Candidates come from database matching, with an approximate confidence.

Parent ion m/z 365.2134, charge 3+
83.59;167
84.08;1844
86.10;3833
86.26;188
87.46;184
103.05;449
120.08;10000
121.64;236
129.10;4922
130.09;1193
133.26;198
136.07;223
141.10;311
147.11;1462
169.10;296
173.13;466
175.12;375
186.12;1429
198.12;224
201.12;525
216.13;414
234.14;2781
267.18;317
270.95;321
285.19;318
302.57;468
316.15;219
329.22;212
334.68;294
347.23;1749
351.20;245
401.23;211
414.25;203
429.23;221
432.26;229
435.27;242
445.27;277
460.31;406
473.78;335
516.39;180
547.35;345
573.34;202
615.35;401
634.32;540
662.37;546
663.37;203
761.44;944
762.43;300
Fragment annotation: 120.08 -> imm. F, 129.10 -> y1-H2O, 86.10 -> imm. L/I, 234.14 -> y2, 84.08 -> imm. K-NH3, 347.23 -> y3, 147.11 -> y1, 186.12 -> int. GK, 130.09 -> y1-NH3, 761.44 -> y7, 662.37 -> y6, 634.32 -> b6, 201.12 -> int. SL, 173.13 -> int. SL-CO, 216.13 -> y2-H2O, 460.31 -> y4, 547.35 -> y5, 473.78 -> y9(2+), 285.19 -> int. GKV, 445.27 -> y8(2+), 432.26 -> b4, 429.23 -> int. DSLL, 316.15 -> int. DSL, 329.22 -> y3-H2O, 414.25 -> b4-H2O
Best match: FGKVDSLLSK, 0.99
Theoretical neutral mass: 1092.6179 Da
Error: +0.4 ppm
Bond coverage: 9 of 9
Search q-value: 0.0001
From protein: Cholesterol oxidase (ASPBRDRAFT_204420, A0A1L9URA2)
Residues: 1091-1100
Organism: Aspergillus brasiliensis
Precursor neutral mass: 1092.618 Da
Order not fixed by the main ion series: none

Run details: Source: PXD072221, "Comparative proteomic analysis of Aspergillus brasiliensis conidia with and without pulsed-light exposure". The sample was sourced from Aspergillus brasiliensis CBS 101740. The sample: strain: CBS 101740; material: conidia; treatment: pulsed light; dose: 1.24 J/cm2. The protein sample was treated with trypsin for digestion. Tandem mass spectra were obtained on Q Exactive HF.